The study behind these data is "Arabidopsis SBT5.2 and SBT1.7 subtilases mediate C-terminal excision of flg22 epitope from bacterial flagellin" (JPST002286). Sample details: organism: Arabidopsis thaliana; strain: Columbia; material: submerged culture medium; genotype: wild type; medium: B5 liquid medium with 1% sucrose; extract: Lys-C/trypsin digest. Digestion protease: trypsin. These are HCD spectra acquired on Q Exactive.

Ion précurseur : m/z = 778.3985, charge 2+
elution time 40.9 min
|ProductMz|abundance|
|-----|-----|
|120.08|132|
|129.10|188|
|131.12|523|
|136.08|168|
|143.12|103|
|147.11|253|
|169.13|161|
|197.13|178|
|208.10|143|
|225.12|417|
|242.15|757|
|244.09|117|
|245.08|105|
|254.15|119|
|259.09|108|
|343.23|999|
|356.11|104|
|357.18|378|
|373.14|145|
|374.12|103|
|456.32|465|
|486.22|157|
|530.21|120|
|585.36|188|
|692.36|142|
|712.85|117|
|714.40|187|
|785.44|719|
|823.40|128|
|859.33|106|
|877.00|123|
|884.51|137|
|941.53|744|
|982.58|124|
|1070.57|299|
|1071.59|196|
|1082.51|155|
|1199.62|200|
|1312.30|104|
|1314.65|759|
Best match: LQDEEGVAEELPVK
Est. probability: 99%
Chemical formula: C67H110N16O26
Theoretical neutral mass: 1554.7777 Da
Precursor mass error: +3.0 ppm
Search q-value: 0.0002
What each peak is:
- y1-H2O, 129.10
- y1, 147.11
- internal-PV-CO, 169.13
- internal-PV, 197.13
- b2-NH3, 225.12
- b2, 242.15
- internal-QD, 244.09
- internal-DE, 245.08
- internal-EE, 259.09
- y3, 343.23
- b3, 357.18
- internal-QDE, 373.14
- internal-DEE, 374.12
- y4, 456.32
- b4, 486.22
- y5, 585.36
- y13-H2O^2, 712.85
- y6, 714.40
- y7, 785.44
- y8, 884.51
- y9, 941.53
- y10, 1070.57
- y11, 1199.62
- y12, 1314.65